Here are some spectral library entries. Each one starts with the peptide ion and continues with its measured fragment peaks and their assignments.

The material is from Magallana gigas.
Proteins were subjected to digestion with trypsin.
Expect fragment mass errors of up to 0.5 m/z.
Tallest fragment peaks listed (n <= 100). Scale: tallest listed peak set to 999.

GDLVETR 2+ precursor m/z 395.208
127.10 16
173.07 39 b2
175.09 15
213.13 13
258.24 17
276.22 95 y2
277.30 25
286.17 273 b3
287.25 32
309.22 183 y5^2
309.82 97
327.30 23
331.82 19
339.41 65
343.28 13
347.29 29
352.73 17
357.34 35 a4
362.61 15
367.26 287 b4-H2O
368.28 74 b4-H2O 13C
374.66 32
377.48 39
378.96 17
380.34 13
381.08 14
384.58 21
385.30 375 b4
386.33 668 prec-H2O^2
387.28 50
389.01 10
405.26 999 y3
406.25 149 y3 13C
407.24 12
425.33 12
448.46 19
504.30 403 y4
505.22 100 y4 13C
506.00 17
514.32 42 b5
515.19 26
515.93 20
527.81 13
547.41 13
549.20 15
575.70 15
576.39 23
615.37 25 b6
617.33 151 y5
618.46 17 y5 13C
Estimated confidence: confident, 99%

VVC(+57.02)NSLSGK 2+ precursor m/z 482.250
171.17 134 a2
175.17 20
185.18 18
199.13 169 b2
200.17 20
201.05 17
204.22 23 y2
216.15 19
275.29 15
291.25 62 y3
330.33 17
332.26 17
359.29 71 b3
370.42 19
374.19 24
381.46 20
382.31 20
383.39 214 y7^2
400.36 18
403.18 23
404.23 34 y4
411.27 20
416.15 19
417.63 26
421.37 15
423.46 16
429.04 72
429.85 47
432.64 95 y8^2
433.34 40
434.40 17
435.52 14
436.48 27
437.40 42
438.43 38
439.66 16
441.33 54
442.53 47
443.65 14
444.57 30
445.48 27
446.54 32
447.30 107
449.59 32
450.50 23
451.44 32
454.36 31
455.59 32
457.60 15
458.47 16
459.48 33
460.42 24
461.41 18
463.60 42
464.45 200
465.26 63
466.02 31
466.80 19
467.51 19
469.94 51
470.75 66
473.05 596
473.88 291
475.65 48
491.31 38 y5
498.34 18
514.40 19
520.30 135
535.34 35
541.42 18
544.49 15
561.35 46
565.38 14
581.99 46
605.44 167 y6
606.39 37 y6 13C
607.88 20
609.06 17
627.31 16
632.36 31
633.42 15
634.46 26
635.46 18
650.27 14
656.36 24 b6-NH3
673.45 35 b6
719.45 15
731.47 18
735.41 14
747.40 35 y7-H2O
748.44 39 y7-NH3
761.44 33
762.42 19
763.53 21
765.39 999 y7
766.41 282 y7 13C
779.91 74
816.62 19
833.52 14
864.46 30 y8
Estimated confidence: confident, 99%

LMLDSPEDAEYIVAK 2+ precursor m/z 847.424
317.35 107 y3
454.40 113
473.40 134 b4
506.31 177
542.23 175 b5-H2O
560.28 288 b5
567.63 182
587.36 166
602.59 123
611.58 204
621.34 129
676.56 99
683.72 396
690.38 100
696.88 102
707.09 113
708.44 308
715.72 113
716.57 226
722.63 125
725.49 636 y13^2
732.87 171
752.61 239
753.49 122
763.70 120
772.59 162
782.24 142
785.58 354
786.30 326 b7
789.79 205
793.50 139 y7
803.42 158
804.42 103
805.30 146
807.13 104
811.57 131
812.45 148
813.45 147
814.59 137
815.56 137
816.65 150
818.73 102
820.26 213
821.28 266
822.35 159
823.23 163
824.55 160
825.64 245
826.56 245
827.74 200
829.01 272
829.67 383
830.53 258
832.33 114
833.67 114
834.83 322
835.67 231
837.22 120
838.31 562 prec-H2O^2
839.13 125
878.46 119
908.53 194 y8
909.61 111 y8 13C
930.84 100
943.42 102
948.68 97
960.30 104
962.69 104
963.82 105
972.40 118 b9
979.57 139
985.50 119
986.50 127
993.06 97
994.04 134
1005.81 103
1025.72 145
1034.27 997
1034.98 341
1035.60 175
1037.20 145
1039.42 107
1053.89 104
1089.66 113
1091.65 159
1092.88 98
1108.61 173
1109.67 99
1133.94 117
1134.59 999 y10
1135.62 356 y10 13C
1149.41 156
1150.25 147
1221.57 435 y11
1222.65 209 y11 13C
1280.67 99
1281.62 117
1336.67 383 y12
1337.68 267 y12 13C
1449.76 230 y13
Estimated confidence: confident, 99%